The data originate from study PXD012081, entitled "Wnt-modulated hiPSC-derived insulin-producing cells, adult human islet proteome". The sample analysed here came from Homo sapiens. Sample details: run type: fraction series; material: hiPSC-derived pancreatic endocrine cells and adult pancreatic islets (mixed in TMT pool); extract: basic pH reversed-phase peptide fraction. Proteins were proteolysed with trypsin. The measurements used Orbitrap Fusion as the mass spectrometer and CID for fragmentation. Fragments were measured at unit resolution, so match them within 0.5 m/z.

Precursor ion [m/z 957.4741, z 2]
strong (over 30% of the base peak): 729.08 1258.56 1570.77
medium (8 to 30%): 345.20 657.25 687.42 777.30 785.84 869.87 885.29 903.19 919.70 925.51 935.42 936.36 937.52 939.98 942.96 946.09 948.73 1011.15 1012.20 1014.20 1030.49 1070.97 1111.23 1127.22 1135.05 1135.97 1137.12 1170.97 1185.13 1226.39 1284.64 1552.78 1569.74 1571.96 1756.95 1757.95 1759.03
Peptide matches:
- (tmt)-DPGTGFVFSC(cam)LSGQGR 90%
PTMs: a TMT 6/10/11-plex tag on the N-terminus and carbamidomethylation on C10; Chemical formula: C80[13C]4H129N22[15N]O26S; Error: +1.7 ppm; Cleavages seen: 4 of 15; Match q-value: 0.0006; Precursor neutral mass: 1912.934 Da; Order not fixed by the main ion series: P2-G5, F6-V7, F8-S9, C10-R16
Labelled peaks:
ion	m/z
y15(2+)	785.84
y15	1569.74
p-18(2+)	948.73
b1	345.20
b7-18	885.29
b5	657.25
b7	903.19
y15-17	1552.78
y7	777.30